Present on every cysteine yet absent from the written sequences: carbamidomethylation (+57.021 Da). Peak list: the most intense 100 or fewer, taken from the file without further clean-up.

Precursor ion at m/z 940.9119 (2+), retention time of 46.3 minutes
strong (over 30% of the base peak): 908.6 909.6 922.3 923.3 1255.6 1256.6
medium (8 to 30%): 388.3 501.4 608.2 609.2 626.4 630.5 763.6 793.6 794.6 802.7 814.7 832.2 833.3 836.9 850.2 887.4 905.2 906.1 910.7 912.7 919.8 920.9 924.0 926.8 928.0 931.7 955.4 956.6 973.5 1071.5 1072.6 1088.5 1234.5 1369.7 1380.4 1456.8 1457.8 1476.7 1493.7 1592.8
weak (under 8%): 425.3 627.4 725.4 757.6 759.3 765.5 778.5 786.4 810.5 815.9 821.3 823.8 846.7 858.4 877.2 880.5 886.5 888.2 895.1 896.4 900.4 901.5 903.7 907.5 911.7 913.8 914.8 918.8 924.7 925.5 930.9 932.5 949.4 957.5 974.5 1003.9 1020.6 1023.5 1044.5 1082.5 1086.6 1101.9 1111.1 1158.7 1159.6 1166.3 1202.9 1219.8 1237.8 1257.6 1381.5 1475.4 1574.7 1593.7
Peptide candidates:
1. NYM(+15.99)SNPSYN(+0.98)YEIVNR	confident, 98%
Modified residues: oxidation on M3 and deamidation on N9; Calculated mass: 1879.8047 Da; Error: +2.4 ppm; Bond coverage: 12 of 14; Protein match: Cytoplasmic dynein 1 heavy chain 1 (Dync1h1, Q9JHU4); Protein positions: 3368-3382; Neutral mass: 1879.809 Da
Marked peaks:
| m/z | ion |
|---|---|
| 388.3 | y3+ +VNR |
| 501.4 | y4+ +I |
| 630.5 | y5+ +E |
| 793.6 | y6+ +Y |
| 908.6 | y7+ +N(+0.98) |
| 1071.5 | y8+ +Y |
| 1158.7 | y9+ +S |
| 1255.6 | y10+ +P |
| 1369.7 | y11+ +N |
| 1456.8 | y12+ +S |
| 802.7 | y13++ +M(+15.99) |
| 425.3 | b3+ +NYM(+15.99) |
| 626.4 | b5+ +SN |
| 810.5 | b7+ +PS |
| 973.5 | b8+ +Y |
| 1088.5 | b9+ +N(+0.98) |
| 1380.4 | b11+ +YE |
| 1493.7 | b12+ +I |
| 1592.8 | b13+ +V |
| 1237.8 | y10-H2O+ |
| 608.2 | b5-H2O+ |
| 955.4 | b8-H2O+ |
| 956.6 | b8-NH3+ |
| 1234.5 | b10-NH3+ |
| 1476.7 | b12-NH3+ |
| 1574.7 | b13-H2O+ |
| 627.4 | b5+ M+1 |
| 909.6 | y7+ M+1 |
| 957.5 | b8-NH3+ M+1 |
| 974.5 | b8+ M+1 |
| 1072.6 | y8+ M+1 |
| 1256.6 | y10+ M+1 |
| 1381.5 | b11+ M+1 |
| 1457.8 | y12+ M+1 |
| 1593.7 | b13+ M+1 |

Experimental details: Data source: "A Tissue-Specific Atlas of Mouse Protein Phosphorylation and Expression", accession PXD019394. Organism of origin: Mus musculus. Sample conditions: run type: fraction series; material: brain; extract: whole proteome, in-gel tryptic digest; fraction: 1. Digestion protease: trypsin. Fragmentation: CID; instrument: LTQ Orbitrap. Fragments were measured at unit resolution, so match them within 0.5 m/z.